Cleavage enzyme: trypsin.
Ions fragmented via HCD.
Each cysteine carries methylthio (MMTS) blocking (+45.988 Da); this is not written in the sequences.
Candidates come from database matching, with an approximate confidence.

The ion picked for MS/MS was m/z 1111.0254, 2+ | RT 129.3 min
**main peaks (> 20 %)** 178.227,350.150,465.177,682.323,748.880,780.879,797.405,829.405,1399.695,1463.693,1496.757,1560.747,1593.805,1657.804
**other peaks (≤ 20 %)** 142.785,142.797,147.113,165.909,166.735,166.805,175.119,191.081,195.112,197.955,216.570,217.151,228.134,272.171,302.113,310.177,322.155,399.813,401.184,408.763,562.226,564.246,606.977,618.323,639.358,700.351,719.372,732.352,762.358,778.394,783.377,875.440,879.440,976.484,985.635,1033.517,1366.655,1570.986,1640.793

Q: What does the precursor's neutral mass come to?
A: Computed: 2220.036 Da. Method: (m/z − 1.00728) × 2.

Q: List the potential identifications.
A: YWDVPPPGFEHITPM(ox)QYK [99%]

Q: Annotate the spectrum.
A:
| m/z | ion |
|---|---|
| 465.177 | b3 |
| 829.405 | y14 2+ |
| 1593.805 | y14-CH4SO |
| 797.405 | y14-CH4SO 2+ |
| 780.879 | y13 2+ |
| 1657.804 | y14 |
| 748.880 | y13-CH4SO 2+ |
| 350.150 | b2 |
| 682.323 | y5 |
| 1560.747 | y13 |
| 1496.757 | y13-CH4SO |
| 1463.693 | y12 |
| 1399.695 | y12-CH4SO |
| 322.155 | a2 |
| 732.352 | y12 2+ |
| 700.351 | y12-CH4SO 2+ |
| 302.113 | internal-WD |
| 618.323 | y5-CH4SO |
| 719.372 | y6-CH4SO |
| 783.377 | y6 |
| 1366.655 | y11 |
| 195.112 | internal-PP |
| 401.184 | internal-WDV |
| 147.113 | y1 |
| 1033.517 | y8 |
| 310.177 | y2 |
| 564.246 | b4 |